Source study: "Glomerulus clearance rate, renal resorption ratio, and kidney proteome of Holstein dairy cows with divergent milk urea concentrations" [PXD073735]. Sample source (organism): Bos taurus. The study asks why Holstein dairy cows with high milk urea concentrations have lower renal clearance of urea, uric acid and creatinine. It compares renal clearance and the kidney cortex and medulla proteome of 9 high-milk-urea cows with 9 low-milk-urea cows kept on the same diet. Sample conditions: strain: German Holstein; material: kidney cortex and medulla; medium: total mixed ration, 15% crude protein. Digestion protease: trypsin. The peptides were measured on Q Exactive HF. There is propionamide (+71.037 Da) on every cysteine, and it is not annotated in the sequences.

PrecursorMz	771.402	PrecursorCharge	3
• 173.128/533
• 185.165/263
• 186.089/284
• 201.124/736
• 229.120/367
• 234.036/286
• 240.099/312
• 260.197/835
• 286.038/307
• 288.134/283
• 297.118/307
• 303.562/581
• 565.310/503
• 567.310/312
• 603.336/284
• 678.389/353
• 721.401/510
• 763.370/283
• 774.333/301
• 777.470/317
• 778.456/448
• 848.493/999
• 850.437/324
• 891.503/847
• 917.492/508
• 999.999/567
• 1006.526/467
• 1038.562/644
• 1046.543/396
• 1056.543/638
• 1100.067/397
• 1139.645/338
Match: ISLTQAGLEALFESNLLDDLK with a sodium ion in place of a proton (+21.982 Da); the site is not settled
ID confidence: 0.40
Not ruled out: -
Neutral mass: 2311.184 Da
Identified fragments:
ion	m/z
y2	260.197
b2	201.124
y19++	1056.543
y18++	999.999
a2	173.128
y8	917.492
b10	1006.526
y20++	1100.067
y9	1046.543
y5	603.336